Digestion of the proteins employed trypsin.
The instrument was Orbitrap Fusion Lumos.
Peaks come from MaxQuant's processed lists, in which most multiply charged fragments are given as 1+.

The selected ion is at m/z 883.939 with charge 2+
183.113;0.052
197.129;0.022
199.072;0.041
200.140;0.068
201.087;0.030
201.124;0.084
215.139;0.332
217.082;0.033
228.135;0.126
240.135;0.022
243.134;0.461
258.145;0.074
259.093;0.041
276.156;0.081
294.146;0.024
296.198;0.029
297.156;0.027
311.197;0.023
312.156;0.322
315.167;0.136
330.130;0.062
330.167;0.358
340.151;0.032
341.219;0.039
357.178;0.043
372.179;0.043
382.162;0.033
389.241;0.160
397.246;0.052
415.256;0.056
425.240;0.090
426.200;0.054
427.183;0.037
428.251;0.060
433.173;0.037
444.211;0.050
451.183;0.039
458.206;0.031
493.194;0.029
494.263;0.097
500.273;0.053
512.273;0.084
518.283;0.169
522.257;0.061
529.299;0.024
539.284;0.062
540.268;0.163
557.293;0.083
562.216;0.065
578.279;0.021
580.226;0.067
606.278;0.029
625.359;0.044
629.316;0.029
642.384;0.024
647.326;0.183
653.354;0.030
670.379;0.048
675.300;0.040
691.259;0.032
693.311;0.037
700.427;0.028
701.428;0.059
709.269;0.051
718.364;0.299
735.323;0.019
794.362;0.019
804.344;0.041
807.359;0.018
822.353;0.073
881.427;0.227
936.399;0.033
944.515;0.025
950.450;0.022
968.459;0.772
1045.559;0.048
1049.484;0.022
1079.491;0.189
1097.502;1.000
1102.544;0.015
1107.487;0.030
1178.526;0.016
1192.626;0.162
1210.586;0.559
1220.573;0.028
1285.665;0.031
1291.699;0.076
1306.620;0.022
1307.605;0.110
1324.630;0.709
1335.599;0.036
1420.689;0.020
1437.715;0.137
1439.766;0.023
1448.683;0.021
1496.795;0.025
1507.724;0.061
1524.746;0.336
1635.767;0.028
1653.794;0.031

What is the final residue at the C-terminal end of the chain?
It is lysine (K).

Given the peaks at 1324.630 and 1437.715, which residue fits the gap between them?
Gap 113.085: leucine or isoleucine (L/I), residue mass 113.084.

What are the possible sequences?
1) LESLNLESYAEELEK: secure

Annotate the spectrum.
183.113,internal SL-H2O
199.072,internal ES-H2O
200.140,internal LN-CO
201.087,internal AE
201.124,internal SL
215.139,a2
217.082,internal ES
228.135,internal LN
243.134,b2
258.145,y2-H2O
259.093,internal EE
276.156,y2
297.156,internal SLN-H2O
312.156,b3-H2O
315.167,internal SLN
330.130,internal AEE
330.167,b3
341.219,internal LNL
357.178,internal NLE
372.179,internal EEL
389.241,y3
425.240,b4-H2O
428.251,internal SLNL
444.211,internal ESLN
451.183,internal ESYA
493.194,internal YAEE
500.273,y4-H2O
518.283,y4
529.299,a5
539.284,b5-H2O
540.268,b5-NH3
557.293,b5
629.316,y5-H2O
642.384,a6
647.326,y5
653.354,b6-NH3
670.379,b6
718.364,y6
881.427,y7
950.450,y8-H2O
968.459,y8
1079.491,y9-H2O
1097.502,y9
1102.544,b10-H2O
1210.586,y10
1306.620,y11-H2O
1307.605,y11-NH3
1324.630,y11
1420.689,y12-NH3
1437.715,y12
1507.724,y13-NH3
1524.746,y13
1635.767,y14-H2O
1653.794,y14